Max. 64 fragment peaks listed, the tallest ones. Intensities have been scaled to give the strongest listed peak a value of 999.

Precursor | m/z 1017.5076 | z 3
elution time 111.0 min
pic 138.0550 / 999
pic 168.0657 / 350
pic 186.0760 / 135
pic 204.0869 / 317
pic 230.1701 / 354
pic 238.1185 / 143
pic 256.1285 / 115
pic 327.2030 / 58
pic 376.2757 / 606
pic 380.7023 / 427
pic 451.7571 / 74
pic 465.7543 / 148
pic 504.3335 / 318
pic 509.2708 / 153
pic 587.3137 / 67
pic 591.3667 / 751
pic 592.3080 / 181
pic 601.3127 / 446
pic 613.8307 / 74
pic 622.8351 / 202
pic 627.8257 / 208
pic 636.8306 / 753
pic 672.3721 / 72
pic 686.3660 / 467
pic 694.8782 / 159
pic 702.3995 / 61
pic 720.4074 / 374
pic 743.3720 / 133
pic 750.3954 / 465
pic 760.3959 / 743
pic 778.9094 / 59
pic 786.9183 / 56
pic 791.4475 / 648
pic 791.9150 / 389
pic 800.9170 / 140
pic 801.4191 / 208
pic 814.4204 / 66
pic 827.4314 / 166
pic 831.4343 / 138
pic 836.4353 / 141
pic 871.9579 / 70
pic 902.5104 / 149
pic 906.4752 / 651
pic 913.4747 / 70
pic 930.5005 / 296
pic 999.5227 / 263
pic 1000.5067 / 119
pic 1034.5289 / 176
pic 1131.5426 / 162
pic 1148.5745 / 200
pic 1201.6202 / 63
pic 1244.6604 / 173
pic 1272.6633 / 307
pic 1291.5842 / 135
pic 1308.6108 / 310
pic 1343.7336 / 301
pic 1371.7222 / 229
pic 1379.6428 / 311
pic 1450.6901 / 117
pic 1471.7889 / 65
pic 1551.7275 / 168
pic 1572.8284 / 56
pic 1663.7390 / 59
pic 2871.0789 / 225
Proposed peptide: (tmt)-RC(cam)VDAVSPSAVQTAAC(cam)NQDAESQK(tmt)
Reliability: near certain, 99%
Alternative assignments: none
Modifications: a TMT 6/10/11-plex tag on the N-terminus, carbamidomethylation on C2, carbamidomethylation on C16 and a TMT 6/10/11-plex tag on K24 | Explained intensity: 81% | Protein: Macrophage mannose receptor 1 (MRC1, P22897) | Location: 34-57
Annotated peaks:
pic 138.0550 / 999 = ?
pic 168.0657 / 350 = ?
pic 186.0760 / 135 = ?
pic 204.0869 / 317 = ?
pic 230.1701 / 354 = tag ion
pic 238.1185 / 143 = PSA-H2O internal
pic 256.1285 / 115 = PSA internal
pic 327.2030 / 58 = ?
pic 376.2757 / 606 = y1
pic 380.7023 / 427 = b4 2+
pic 451.7571 / 74 = ?
pic 465.7543 / 148 = b6 2+
pic 504.3335 / 318 = y2
pic 509.2708 / 153 = b7 2+
pic 587.3137 / 67 = ?
pic 591.3667 / 751 = y3
pic 592.3080 / 181 = b9-H2O 2+
pic 601.3127 / 446 = b9 2+
pic 613.8307 / 74 = ?
pic 622.8351 / 202 = ?
pic 627.8257 / 208 = b10-H2O 2+
pic 636.8306 / 753 = b10 2+
pic 672.3721 / 72 = ?
pic 686.3660 / 467 = b11 2+
pic 694.8782 / 159 = ?
pic 702.3995 / 61 = y4-H2O
pic 720.4074 / 374 = y4
pic 743.3720 / 133 = b4-NH3
pic 750.3954 / 465 = b12 2+
pic 760.3959 / 743 = b4
pic 778.9094 / 59 = ?
pic 786.9183 / 56 = ?
pic 791.4475 / 648 = y5
pic 791.9150 / 389 = b13-H2O 2+
pic 800.9170 / 140 = b13 2+
pic 801.4191 / 208 = b13 2+ isotope
pic 814.4204 / 66 = ?
pic 827.4314 / 166 = b14-H2O 2+
pic 831.4343 / 138 = b5
pic 836.4353 / 141 = b14 2+
pic 871.9579 / 70 = b15 2+
pic 902.5104 / 149 = a6
pic 906.4752 / 651 = y6
pic 913.4747 / 70 = b6-NH3
pic 930.5005 / 296 = b6
pic 999.5227 / 263 = b7-H2O
pic 1000.5067 / 119 = b7-NH3
pic 1034.5289 / 176 = y7
pic 1131.5426 / 162 = y8-NH3
pic 1148.5745 / 200 = y8
pic 1201.6202 / 63 = b9
pic 1244.6604 / 173 = a10
pic 1272.6633 / 307 = b10
pic 1291.5842 / 135 = y9-NH3
pic 1308.6108 / 310 = y9
pic 1343.7336 / 301 = a11
pic 1371.7222 / 229 = b11
pic 1379.6428 / 311 = y10
pic 1450.6901 / 117 = y11
pic 1471.7889 / 65 = ?
pic 1551.7275 / 168 = y12
pic 1572.8284 / 56 = ?
pic 1663.7390 / 59 = ?
pic 2871.0789 / 225 = ?

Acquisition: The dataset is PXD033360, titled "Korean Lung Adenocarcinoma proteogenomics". Species sampled: Homo sapiens. The sample: material: lung tissue; clinical group: never-smoker lung adenocarcinoma without EGFR or ALK alteration; extract: tryptic peptides, high-pH reversed-phase fraction, global proteome; fraction: 1. Enzyme used for proteolysis: trypsin. The mass spectrometer used was Q Exactive, with HCD as the fragmentation method.